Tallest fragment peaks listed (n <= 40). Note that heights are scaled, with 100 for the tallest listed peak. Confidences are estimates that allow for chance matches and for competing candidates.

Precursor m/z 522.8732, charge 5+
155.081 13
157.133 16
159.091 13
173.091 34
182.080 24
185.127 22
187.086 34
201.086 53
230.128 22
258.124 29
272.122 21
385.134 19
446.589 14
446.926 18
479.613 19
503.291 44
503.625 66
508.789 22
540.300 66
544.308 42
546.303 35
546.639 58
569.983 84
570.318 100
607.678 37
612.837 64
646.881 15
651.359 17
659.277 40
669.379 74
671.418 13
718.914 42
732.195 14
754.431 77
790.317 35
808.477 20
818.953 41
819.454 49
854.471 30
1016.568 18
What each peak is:
m/z 157.133: int. LA-CO
m/z 159.091: immonium W
m/z 173.091: int. AE-CO
m/z 185.127: int. LA
m/z 201.086: int. AE
m/z 230.128: a2+
m/z 258.124: b2+
m/z 272.122: int. AEA
m/z 446.589: y12+++
m/z 446.926: y12+++ 13C
m/z 479.613: y13+++
m/z 503.291: y14+++
m/z 503.625: y14+++ 13C
m/z 508.789: y9++
m/z 544.308: y10++
m/z 546.303: y15+++
m/z 546.639: y15+++ 13C
m/z 569.983: y16+++
m/z 570.318: y16+++ 13C
m/z 607.678: y17+++
m/z 612.837: y11++
m/z 651.359: y18+++
m/z 659.277: b6+
m/z 669.379: y12++
m/z 671.418: y6+
m/z 718.914: y13++
m/z 754.431: y14++
m/z 790.317: b7+
m/z 808.477: y7+
m/z 818.953: y15++
m/z 819.454: y15++ 13C
m/z 854.471: y16++
m/z 1016.568: y9+
Proposed peptides:
- AWQDTGMLAEAVLHAHAHGRPTLK: 99%
Modified residues: none | Theoretical neutral mass: 2609.3285 Da | Mass error: +0.4 ppm | Share of listed intensity explained: 87% | Bond coverage: 13 of 23 | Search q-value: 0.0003 | Neutral mass: 2609.330 Da | Order not shown by the fragments: A1-W2, Q3-G6, H16-A17, G19-K24

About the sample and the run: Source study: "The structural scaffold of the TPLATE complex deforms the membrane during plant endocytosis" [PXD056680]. This sample is of Arabidopsis thaliana origin. Enzyme used for proteolysis: trypsin.